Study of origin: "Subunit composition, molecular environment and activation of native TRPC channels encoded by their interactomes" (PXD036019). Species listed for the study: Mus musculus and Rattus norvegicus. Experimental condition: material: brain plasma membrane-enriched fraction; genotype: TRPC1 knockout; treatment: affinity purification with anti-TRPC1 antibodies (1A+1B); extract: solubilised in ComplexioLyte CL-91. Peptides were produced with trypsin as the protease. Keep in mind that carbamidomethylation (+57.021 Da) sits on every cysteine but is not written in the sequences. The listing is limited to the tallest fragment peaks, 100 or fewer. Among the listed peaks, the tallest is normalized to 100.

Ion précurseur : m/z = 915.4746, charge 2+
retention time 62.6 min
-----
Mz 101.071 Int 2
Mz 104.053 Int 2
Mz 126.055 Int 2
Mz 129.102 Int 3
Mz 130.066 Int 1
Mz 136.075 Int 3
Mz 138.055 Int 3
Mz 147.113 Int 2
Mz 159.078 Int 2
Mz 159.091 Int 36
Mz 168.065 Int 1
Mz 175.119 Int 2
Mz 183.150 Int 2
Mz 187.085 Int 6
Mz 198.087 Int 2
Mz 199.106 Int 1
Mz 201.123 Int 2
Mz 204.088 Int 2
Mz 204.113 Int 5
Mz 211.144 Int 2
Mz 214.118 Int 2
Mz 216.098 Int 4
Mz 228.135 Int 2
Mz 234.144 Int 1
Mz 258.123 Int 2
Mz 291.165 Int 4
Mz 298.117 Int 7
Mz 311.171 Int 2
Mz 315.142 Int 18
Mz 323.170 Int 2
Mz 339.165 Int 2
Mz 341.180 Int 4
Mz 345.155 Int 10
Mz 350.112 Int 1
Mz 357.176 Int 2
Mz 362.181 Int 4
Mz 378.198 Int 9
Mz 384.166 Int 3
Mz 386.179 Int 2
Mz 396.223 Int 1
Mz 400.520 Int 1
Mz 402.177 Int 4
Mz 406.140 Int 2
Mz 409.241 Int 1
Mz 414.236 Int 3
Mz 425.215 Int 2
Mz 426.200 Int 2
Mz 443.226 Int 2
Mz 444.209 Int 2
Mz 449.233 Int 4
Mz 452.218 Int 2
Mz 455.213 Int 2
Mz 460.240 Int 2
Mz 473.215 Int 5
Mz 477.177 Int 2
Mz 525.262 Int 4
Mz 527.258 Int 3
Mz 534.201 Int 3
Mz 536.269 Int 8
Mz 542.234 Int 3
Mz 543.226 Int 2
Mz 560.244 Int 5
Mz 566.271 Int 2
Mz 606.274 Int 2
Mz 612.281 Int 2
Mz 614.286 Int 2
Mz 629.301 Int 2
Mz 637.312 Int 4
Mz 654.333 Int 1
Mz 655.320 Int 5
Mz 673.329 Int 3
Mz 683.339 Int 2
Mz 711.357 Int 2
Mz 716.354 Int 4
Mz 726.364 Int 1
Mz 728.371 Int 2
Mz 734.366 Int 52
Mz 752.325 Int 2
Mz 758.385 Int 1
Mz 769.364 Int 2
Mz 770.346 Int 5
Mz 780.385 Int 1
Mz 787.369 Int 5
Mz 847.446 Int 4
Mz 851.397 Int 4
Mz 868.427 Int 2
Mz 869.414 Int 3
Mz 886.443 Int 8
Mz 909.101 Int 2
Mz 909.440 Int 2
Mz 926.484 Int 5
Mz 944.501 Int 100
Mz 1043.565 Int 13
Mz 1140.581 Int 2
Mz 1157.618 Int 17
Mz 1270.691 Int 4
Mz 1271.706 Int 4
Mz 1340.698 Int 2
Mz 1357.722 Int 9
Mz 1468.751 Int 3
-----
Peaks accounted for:
147.11: y1 +K
234.14: y2 +S
291.17: y3 +G
378.20: y4 +S
449.23: y5 +A
536.27: y6 +S
637.31: y7 +T
734.37: y8 +P
847.45: y9 +L
944.50: y10 +P
1043.57: y11 +V
1157.62: y12 +N
1270.69: y13 +L
1357.72: y14 +S
159.08: b2 +SA
345.16: b3 +W
473.22: b4 +Q
560.24: b5 +S
673.33: b6 +L
787.37: b7 +N
886.44: b8 +V
129.10: y1-H2O
716.35: y8-H2O
926.48: y10-H2O
1140.58: y12-NH3
1340.70: y14-NH3
1468.75: y15-NH3
542.23: b5-H2O
543.23: b5-NH3
655.32: b6-H2O
769.36: b7-H2O
770.35: b7-NH3
868.43: b8-H2O
869.41: b8-NH3
183.15: internal-PL-CO
198.09: internal-QS-H2O
199.11: internal-PT
201.12: internal-SL
211.14: internal-PL
214.12: internal-NV
216.10: internal-QS
228.14: internal-LN
258.12: internal-AW
311.17: internal-NVP
315.14: internal-WQ
357.18: internal-PTSA
384.17: internal-WQS-H2O
386.18: internal-AWQ
402.18: internal-WQS
409.24: internal-PLPT
414.24: internal-SLNV
443.23: internal-QSLN
444.21: internal-PTSAS
101.07: Imm-Q
159.09: Imm-W
1271.71: y13 isotope
Leading candidate: SAWQSLNVPLPTSASGSK
Est. probability: 0.99
Mods: none
Theoretical neutral mass: 1828.9319 Da
Precursor error: +1.5 ppm
Backbone bonds with an ion: 16 of 17
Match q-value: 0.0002
Source protein: Double zinc ribbon and ankyrin repeat-containing protein 1 (Dzank1, Q8C008)
Position in protein: 437-454
Organism: Mus musculus
Precursor neutral mass: 1828.935 Da
Order not shown by the fragments: S1-A2